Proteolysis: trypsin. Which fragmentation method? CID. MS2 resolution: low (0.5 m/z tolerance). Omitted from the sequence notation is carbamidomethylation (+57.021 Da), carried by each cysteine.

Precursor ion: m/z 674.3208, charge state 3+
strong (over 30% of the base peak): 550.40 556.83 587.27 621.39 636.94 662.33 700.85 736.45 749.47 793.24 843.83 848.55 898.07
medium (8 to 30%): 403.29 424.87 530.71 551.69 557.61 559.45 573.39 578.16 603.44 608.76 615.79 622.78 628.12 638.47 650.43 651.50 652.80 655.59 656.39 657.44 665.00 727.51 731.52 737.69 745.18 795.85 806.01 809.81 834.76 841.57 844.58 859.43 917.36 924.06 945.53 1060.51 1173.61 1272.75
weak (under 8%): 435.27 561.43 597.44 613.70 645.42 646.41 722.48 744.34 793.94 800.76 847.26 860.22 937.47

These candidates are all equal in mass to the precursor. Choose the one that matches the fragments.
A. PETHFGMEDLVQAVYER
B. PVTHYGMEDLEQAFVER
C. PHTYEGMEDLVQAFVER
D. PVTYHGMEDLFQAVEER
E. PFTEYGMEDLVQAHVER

C
Matching the b and y ions to the spectrum gives 6 for A, 14 for B, 21 for C, 7 for D and 5 for E.

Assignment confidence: near certain
Annotation: y3 +VER = 403.29 | y4 +F = 550.40 | y5 +A = 621.39 | y6 +Q = 749.47 | y7 +V = 848.55 | y7++ = 424.87 | y14++ = 843.83 | b8 = 945.53 | b9 +D = 1060.51 | b9++ = 530.71 | b10 +L = 1173.61 | b10++ = 587.27 | b11 +V = 1272.75 | b11++ = 636.94 | b12++ +Q = 700.85 | b13++ +A = 736.45 | b14++ +F = 809.81 | b15++ +V = 859.43 | b16++ +E = 924.06 | b13-H2O++ = 727.51 | y10++ or y5-H2O = 603.44